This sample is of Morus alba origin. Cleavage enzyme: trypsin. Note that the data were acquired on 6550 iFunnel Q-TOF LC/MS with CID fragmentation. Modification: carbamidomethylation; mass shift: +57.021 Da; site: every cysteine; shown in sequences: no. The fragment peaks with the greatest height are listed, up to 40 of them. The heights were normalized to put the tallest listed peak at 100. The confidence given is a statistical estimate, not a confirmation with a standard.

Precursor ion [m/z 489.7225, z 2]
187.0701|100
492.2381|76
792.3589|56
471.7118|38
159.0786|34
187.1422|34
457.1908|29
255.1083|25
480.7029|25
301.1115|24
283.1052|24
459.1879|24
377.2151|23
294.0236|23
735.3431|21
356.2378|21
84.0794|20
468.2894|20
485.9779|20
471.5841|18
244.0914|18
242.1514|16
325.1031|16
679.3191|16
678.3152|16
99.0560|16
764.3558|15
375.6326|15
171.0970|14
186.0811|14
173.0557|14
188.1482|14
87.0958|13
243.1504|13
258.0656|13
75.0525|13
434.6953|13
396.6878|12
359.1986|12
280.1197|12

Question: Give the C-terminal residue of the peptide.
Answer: Arginine, symbol R.

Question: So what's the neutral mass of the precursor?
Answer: 977.430 Da = 2 × (m/z − 1.00728).

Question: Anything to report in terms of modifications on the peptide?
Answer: The answer is no.

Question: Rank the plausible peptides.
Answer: ADGGWDTTR
Match confidence: probable

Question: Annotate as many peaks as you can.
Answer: a2 at 159.0786; int(DG) at 173.0557; b2 at 187.0701; b3 at 244.0914; b4-18 at 283.1052; b4 at 301.1115; y3-18 at 359.1986; y3 at 377.2151; y7^2 at 396.6878; p-18^2 at 480.7029; y4 at 492.2381; y5 at 678.3152; y6 at 735.3431; y7 at 792.3589